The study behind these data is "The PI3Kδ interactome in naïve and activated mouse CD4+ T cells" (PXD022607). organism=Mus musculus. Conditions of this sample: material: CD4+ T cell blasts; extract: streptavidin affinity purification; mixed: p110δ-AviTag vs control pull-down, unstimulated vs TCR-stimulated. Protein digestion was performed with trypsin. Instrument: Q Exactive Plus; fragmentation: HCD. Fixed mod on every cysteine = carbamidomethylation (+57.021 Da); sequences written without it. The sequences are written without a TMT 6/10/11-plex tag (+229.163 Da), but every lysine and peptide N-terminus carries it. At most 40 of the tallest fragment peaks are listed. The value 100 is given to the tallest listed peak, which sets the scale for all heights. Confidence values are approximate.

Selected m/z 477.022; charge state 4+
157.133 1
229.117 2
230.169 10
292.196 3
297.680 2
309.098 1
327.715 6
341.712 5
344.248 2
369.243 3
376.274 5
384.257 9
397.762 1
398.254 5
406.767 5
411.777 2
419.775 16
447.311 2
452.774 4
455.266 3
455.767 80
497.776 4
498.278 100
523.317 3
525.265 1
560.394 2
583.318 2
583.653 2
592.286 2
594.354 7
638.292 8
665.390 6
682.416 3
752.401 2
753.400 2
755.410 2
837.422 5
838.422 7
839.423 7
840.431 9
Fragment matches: no ion series assigned
Call: unassigned
Precursor neutral mass: 1904.059 Da